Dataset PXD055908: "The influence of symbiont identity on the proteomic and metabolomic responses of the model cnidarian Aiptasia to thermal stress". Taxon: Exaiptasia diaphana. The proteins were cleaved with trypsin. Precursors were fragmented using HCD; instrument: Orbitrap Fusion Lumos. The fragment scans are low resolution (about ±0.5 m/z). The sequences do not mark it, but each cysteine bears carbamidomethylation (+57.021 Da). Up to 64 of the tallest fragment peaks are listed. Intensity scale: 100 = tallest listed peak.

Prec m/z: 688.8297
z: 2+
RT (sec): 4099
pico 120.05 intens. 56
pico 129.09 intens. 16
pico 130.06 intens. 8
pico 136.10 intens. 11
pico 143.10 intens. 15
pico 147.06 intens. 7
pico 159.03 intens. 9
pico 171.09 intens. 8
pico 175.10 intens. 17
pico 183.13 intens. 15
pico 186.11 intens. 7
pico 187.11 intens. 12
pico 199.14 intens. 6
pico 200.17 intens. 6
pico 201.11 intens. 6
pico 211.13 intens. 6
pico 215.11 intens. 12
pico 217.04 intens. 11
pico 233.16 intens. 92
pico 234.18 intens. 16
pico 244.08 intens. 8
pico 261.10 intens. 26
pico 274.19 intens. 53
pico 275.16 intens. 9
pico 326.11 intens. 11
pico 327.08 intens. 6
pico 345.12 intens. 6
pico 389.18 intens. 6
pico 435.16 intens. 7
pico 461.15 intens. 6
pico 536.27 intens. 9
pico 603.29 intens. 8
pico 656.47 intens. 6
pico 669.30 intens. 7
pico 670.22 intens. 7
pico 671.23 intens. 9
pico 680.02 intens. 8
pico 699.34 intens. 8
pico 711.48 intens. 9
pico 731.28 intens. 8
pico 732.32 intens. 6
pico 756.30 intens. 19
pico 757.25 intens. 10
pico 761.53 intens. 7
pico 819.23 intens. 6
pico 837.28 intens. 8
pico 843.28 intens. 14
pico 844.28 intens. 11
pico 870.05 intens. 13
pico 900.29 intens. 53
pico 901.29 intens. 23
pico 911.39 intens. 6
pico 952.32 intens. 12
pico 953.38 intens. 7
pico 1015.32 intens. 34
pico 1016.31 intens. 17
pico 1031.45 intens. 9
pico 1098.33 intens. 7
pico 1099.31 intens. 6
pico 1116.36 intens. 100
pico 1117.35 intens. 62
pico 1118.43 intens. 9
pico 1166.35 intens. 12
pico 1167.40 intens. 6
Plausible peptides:
1. FITDGSGYFDVR: secure
Modified residues: none
Calculated monoisotopic mass: 1375.6408 Da
Error: +2.9 ppm
Share of listed intensity explained: 59%
Backbone bonds with an ion: 10 of 11
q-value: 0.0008
Protein's organism: Exaiptasia diaphana
Residues whose order the peaks leave open: F1-I2
Peak assignments: 175.10 (y1 +R), 274.19 (y2 +V), 389.18 (y3 +D), 536.27 (y4 +F), 699.34 (y5 +Y), 756.30 (y6 +G), 843.28 (y7 +S), 900.29 (y8 +G), 1015.32 (y9 +D), 1116.36 (y10 +T), 261.10 (b2 +FI), 1098.33 (y10-H2O), 244.08 (b2-NH3), 345.12 (b3-NH3), 603.29 (b6-H2O), 233.16 (a2), 680.02 (parent-H2O^2), 136.10 (imm. Y), 757.25 (y6 13C), 901.29 (y8 13C), 1016.31 (y9 13C), 1117.35 (y10 13C)